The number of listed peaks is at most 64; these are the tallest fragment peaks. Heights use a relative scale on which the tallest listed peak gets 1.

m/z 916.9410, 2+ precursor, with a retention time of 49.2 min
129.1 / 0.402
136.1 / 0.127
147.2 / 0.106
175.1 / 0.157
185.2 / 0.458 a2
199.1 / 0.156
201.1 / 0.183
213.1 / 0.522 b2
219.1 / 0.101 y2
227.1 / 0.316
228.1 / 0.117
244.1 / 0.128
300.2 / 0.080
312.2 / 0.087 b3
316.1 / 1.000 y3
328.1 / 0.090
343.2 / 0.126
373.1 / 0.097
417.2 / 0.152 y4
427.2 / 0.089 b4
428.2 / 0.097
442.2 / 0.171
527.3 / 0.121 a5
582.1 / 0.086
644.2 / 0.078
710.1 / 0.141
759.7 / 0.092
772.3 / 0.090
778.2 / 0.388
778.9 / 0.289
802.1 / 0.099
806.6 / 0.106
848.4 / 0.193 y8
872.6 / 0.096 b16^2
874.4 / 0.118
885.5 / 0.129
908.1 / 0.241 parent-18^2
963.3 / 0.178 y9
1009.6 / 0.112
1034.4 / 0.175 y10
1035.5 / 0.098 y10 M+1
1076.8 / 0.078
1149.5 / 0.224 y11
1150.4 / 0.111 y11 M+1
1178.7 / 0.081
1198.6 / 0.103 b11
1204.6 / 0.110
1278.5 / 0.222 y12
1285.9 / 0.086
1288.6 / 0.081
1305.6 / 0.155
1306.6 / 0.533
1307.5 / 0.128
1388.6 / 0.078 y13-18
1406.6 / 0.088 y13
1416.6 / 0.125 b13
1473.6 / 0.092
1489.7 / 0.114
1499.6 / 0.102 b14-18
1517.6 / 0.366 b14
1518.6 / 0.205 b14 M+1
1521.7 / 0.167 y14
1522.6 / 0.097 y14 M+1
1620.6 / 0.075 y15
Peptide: LVVDQEDADGRFATPEA (prob. 0.99)
Modifications: none | Calculated mass: 1831.8588 Da | Matched intensity: 50% | Cleavages seen: 13 of 16 | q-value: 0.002 | Termini: one end was not made by the enzyme | Residues the ladder does not order: L1-V2, G10-R11, F12-A13

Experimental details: The digest was prepared with trypsin. Fragmentation: HCD; instrument: Orbitrap Fusion. Fragment tolerance: 0.5 m/z.